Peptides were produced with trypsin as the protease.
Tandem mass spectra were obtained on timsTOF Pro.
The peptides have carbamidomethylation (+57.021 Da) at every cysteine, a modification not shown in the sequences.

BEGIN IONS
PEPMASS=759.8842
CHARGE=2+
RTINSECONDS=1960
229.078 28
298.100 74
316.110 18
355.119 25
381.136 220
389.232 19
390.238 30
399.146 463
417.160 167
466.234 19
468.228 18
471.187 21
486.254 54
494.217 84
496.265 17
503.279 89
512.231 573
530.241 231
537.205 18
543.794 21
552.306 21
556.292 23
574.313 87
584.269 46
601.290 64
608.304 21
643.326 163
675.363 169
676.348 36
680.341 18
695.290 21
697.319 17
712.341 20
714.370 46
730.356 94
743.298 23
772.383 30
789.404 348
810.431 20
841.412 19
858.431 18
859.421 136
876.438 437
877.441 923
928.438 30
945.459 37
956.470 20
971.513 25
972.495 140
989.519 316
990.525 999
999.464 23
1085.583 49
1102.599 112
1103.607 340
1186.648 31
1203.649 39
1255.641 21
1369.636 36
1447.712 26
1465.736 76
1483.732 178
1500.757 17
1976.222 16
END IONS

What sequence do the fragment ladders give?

Precursor: m/z 759.8842; charge: 2+; neutral mass: 1517.754 Da.

Take water plus a proton (19.018) as the start and read the y series from the C-terminus:
y 389.232: +370.214 = residues not identified by this step
y 503.279: +114.047 = N
y 574.313: +71.034 = A
y 675.363: +101.050 = T
y 789.404: +114.041 = N
y 876.438: +87.034 = S
y 989.519: +113.081 = L/I
y 1102.599: +113.080 = L/I
y 1203.649: +101.050 = T
Step from the final y ion to the whole peptide (MH+): 315.11 = possibly E + W

The b ladder begins at 1.007 (a proton) and is read from the N-terminus:
b2 229.078: +228.071 = a gap consistent with N + N
b3 316.110: +87.032 = S
b4 417.160: +101.050 = T
b5 530.241: +113.081 = L/I
b6 643.326: +113.085 = L/I
b7 730.356: +87.030 = S
b9 945.459: +215.103 = possibly N + T, or Q + S

Reading, N- to C-terminus: <gap 228.071>STLLSNTAN<gap 370.214> (unresolved stretches are given as masses). Mass does not tell L from I, so L stands for either.

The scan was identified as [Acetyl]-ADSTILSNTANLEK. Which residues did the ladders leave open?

[Acetyl]-AD weighs 228.075, for the gap of 228.071.
LEK weighs 370.222, for the gap of 370.214.
Whole peptide: calculated 1517.757 Da, measured 1517.754.

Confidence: near certain, 99%
Peak identities: y3 (389.23) | y4 (503.28) | y5 (574.31) | y6 (675.36) | y7 (789.40) | y8 (876.44) | y9 (989.52) | y10 (1102.60) | y11 (1203.65) | b2 (229.08) | b3 (316.11) | b4 (417.16) | b5 (530.24) | b6 (643.33) | b7 (730.36) | b9 (945.46) | y4-17 (486.25) | y7-17 (772.38) | y8-18 (858.43) | y8-17 (859.42) | y9-18 (971.51) | y9-17 (972.50) | y10-17 (1085.58) | b3-18 (298.10) | b4-18 (399.15) | b5-18 (512.23) | b7-18 (712.34) | b10-17 (999.46)